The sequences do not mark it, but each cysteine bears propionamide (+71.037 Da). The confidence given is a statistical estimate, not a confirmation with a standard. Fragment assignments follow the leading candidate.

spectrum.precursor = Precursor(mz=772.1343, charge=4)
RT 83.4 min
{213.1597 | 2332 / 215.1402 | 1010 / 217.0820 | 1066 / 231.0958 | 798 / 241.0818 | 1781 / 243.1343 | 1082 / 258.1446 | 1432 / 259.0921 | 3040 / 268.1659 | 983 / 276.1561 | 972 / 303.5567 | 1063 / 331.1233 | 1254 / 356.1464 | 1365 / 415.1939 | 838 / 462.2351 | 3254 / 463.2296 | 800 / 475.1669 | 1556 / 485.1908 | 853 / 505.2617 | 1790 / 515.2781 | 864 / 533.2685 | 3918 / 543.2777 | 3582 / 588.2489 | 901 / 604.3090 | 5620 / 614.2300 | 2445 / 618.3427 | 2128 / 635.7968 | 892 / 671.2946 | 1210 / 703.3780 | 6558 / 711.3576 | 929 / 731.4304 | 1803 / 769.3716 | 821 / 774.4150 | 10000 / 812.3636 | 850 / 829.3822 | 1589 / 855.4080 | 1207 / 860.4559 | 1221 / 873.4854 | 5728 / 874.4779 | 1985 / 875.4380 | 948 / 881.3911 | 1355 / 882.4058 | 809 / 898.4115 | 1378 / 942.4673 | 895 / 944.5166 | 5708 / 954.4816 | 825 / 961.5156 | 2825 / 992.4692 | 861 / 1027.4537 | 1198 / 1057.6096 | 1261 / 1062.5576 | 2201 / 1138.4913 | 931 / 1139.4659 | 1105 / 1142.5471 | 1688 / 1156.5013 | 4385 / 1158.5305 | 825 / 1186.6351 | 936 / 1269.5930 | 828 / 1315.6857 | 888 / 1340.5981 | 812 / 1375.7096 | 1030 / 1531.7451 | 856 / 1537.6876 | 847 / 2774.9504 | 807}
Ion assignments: 276.1561 (y2 +EK), 462.2351 (y3 +W), 533.2685 (y4 +A), 604.3090 (y5 +A), 703.3780 (y6 +V), 774.4150 (y7 +A), 873.4854 (y8 +V), 944.5166 (y9 +A), 1057.6096 (y10 +I), 1186.6351 (y11 +E), 1315.6857 (y12 +E), 1531.7451 (y14 +SE), 213.1597 (b2 +LV), 543.2777 (b5 +SNE), 769.3716 (b7 +PE), 898.4115 (b8 +E), 1027.4537 (b9 +E), 1156.5013 (b10 +E), 1269.5930 (b11 +L), 1340.5981 (b12 +A), 258.1446 (y2-H2O), 881.3911 (b8-NH3), 1138.4913 (b10-H2O), 1139.4659 (b10-NH3), 215.1402 (int TL), 217.0820 (int SE), 231.0958 (int EE-CO), 241.0818 (int EE-H2O), 243.1343 (int EL), 259.0921 (int EE), 331.1233 (int SNE), 356.1464 (int EPE), 475.1669 (int SEEE), 485.1908 (int EPEE), 614.2300 (int PEEEE)
Best match: LVSNEPEEEELATLSEEEIAVAVAAWEK [99%]
PTMs: none | Molecular formula: C135H213N31O51 | Mass error: +1.8 ppm | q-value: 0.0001 | Protein's organism: Bos taurus | Precursor neutral mass: 3084.508 Da
Probable co-eluting peptide: WDLSAQQIAELTTELIEQTK (3+, m/z 773.07): 505.2617 (y4), 618.3427 (y5), 731.4304 (y6), 829.3822 (b7), 942.4673 (b8), 961.5156 (y8), 1142.5471 (b10)

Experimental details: The origin of the sample is Bos taurus. For digestion, trypsin was used. Measurements were performed with Q Exactive HF as the instrument.